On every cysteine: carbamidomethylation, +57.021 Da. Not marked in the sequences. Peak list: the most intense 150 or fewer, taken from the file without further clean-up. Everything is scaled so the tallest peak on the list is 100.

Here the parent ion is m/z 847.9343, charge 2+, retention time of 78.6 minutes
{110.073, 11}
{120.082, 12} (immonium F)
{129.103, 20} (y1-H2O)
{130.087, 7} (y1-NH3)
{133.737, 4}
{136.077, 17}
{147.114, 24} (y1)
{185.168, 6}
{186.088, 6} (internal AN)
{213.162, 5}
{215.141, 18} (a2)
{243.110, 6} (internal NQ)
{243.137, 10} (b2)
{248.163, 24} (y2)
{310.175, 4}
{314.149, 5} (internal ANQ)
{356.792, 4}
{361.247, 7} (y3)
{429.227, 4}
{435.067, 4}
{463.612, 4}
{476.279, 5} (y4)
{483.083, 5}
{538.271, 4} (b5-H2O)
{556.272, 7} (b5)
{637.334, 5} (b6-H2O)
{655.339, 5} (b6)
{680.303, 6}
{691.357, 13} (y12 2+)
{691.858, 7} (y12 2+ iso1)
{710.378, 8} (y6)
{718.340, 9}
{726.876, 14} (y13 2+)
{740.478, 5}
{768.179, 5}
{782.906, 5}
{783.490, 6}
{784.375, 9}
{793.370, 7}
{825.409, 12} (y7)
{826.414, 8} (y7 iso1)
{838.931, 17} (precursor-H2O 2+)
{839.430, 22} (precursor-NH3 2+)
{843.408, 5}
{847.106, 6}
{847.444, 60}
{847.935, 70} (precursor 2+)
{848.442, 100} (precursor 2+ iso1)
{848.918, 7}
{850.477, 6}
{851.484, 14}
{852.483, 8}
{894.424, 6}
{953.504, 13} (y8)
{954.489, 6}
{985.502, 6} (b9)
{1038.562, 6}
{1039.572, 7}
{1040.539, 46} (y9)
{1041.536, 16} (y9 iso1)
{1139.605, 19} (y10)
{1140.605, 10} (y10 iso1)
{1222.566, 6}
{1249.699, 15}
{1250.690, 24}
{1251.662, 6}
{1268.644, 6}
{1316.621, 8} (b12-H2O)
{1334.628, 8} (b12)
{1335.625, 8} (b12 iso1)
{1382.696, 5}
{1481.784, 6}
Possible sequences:
- ELANQVSKDFSDITK: 99%
Calculated monoisotopic mass: 1693.8523 Da
Matched intensity: 64%
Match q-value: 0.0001
Protein match: Nucleolar RNA helicase 2 (DDX21, Q9NR30)
Residues: 271-285
Species: Homo sapiens
Neutral mass: 1693.854 Da

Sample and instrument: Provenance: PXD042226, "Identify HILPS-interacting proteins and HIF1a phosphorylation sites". Species sampled: Homo sapiens. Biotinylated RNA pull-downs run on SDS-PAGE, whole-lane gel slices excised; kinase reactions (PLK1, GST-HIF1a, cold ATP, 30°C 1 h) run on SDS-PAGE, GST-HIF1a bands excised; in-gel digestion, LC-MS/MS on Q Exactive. Protein digestion was performed with trypsin. Acquisition: HCD on Q Exactive.